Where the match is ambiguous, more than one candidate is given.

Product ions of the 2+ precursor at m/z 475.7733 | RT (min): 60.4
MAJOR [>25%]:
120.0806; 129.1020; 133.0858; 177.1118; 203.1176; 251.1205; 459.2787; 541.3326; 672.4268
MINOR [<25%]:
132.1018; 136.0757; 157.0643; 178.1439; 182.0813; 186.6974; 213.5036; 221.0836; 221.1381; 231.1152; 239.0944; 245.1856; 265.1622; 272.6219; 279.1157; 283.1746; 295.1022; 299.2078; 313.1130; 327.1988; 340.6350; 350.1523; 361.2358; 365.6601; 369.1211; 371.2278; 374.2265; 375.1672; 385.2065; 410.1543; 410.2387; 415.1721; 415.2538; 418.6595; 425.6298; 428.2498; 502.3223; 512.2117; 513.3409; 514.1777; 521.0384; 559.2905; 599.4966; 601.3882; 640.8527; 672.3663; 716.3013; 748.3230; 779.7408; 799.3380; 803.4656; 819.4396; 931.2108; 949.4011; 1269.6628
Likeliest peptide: FMAVKELL (prob. 99%)
Modified residues: none | Calculated mass: 949.5307 Da | Bond coverage: 7 of 7 | Protein: Protein zyg-11 homolog A (ZYG11A, Q6WRX3) | Residues: 510-517 | Species: Homo sapiens | Neutral mass: 949.532 Da
Peak labels:
m/z 251.1205: a2
m/z 672.4268: y6
m/z 120.0806: imm F
m/z 428.2498: internal AVKE
m/z 279.1157: b2
m/z 371.2278: internal KEL
m/z 502.3223: y4
m/z 132.1018: y1
m/z 245.1856: y2
m/z 803.4656: y7
m/z 299.2078: internal AVK
m/z 819.4396: b7
m/z 601.3882: y5
m/z 350.1523: b3
m/z 374.2265: y3

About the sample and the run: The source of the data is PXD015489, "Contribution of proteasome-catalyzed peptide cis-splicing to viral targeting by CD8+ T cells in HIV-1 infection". The sample comes from Homo sapiens. Sample conditions: strain: C8166; material: T cell line cells; treatment: HIV-1 IIIB infection; extract: HLA class I-bound peptides (W6/32 immunoprecipitation). No protease step here; the peptides were measured undigested. Which instrument? Orbitrap Fusion Lumos.